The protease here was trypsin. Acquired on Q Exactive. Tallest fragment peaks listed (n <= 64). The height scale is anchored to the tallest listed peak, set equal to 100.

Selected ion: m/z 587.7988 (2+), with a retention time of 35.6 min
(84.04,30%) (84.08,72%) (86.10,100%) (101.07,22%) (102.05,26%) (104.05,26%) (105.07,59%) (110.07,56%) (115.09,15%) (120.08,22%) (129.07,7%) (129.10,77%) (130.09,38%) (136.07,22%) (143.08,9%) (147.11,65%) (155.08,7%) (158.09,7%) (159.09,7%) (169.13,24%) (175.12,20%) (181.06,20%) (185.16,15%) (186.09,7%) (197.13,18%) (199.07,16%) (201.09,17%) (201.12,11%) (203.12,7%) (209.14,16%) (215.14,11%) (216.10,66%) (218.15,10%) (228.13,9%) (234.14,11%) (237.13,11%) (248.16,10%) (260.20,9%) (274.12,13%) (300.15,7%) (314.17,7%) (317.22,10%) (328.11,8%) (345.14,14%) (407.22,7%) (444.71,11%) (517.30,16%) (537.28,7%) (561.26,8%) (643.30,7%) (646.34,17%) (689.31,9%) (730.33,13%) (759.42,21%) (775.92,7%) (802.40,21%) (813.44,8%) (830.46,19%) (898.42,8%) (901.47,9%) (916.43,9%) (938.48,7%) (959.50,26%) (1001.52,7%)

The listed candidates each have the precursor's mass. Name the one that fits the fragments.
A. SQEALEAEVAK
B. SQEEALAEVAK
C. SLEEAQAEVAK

SQEALEAEVAK, listed as A. b and y ions matched to peaks: 10 for A, 8 for B and 5 for C.

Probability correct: 0.99
Labelled peaks: {"imm. E-H2O": 84.04, "imm. K-NH3": 84.08, "imm. L/I": 86.10, "imm. Q": 101.07, "imm. E": 102.05, "y1-H2O": 129.10, "y1-NH3": 130.09, "y1": 147.11, "b2-NH3": 199.07, "y2-NH3": 201.12, "b2": 216.10, "y2": 218.15, "int. AEV": 300.15, "int. EAL": 314.17, "y3": 317.22, "b3-NH3": 328.11, "b3": 345.14, "y5": 517.30, "y6": 646.34, "y7": 759.42, "y8": 830.46, "y9": 959.50}